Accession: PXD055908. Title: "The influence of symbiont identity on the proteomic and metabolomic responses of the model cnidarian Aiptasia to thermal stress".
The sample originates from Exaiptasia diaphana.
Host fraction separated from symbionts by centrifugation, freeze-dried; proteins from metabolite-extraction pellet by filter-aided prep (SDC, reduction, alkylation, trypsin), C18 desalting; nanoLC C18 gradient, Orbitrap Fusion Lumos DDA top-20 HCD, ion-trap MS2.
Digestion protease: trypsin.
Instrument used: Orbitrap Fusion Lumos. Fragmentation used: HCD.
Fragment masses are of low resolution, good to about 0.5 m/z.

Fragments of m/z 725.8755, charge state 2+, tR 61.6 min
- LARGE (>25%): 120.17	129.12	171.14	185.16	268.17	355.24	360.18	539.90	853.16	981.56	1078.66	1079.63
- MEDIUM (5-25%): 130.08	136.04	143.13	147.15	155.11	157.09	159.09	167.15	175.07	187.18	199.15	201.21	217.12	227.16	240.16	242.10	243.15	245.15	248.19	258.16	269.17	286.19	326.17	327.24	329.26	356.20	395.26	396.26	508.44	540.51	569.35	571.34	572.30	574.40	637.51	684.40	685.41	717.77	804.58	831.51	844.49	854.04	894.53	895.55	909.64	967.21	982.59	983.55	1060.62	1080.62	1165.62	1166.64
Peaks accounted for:
147.15: y1 +K
248.19: y2 +T
395.26: y3 +F
508.44: y4 +I
637.51: y5 +E
894.53: y8 +GSL
981.56: y9 +S
1078.66: y10 +P
539.90: y10++
1165.62: y11 +S
185.16: b2 +[Acetyl]-AA
286.19: b3 +T
129.12: y1-H2O
1060.62: y10-H2O
167.15: b2-H2O
268.17: b3-H2O
355.24: b4-H2O
157.09: a2
258.16: a3
120.17: F immonium
356.20: b4-H2O isotope
895.55: y8 isotope
982.59: y9 isotope
1079.63: y10 isotope
1166.64: y11 isotope
Candidate: [Acetyl]-AATSPSGSLEIFTK - high
Modified residues: acetylation on the N-terminus
Elemental formula: C64H103N15O23
Calculated mass: 1449.7351 Da
Share of listed intensity explained: 54%
Precursor neutral mass: 1449.736 Da
Residues whose order the peaks leave open: A1-A2, G7-L9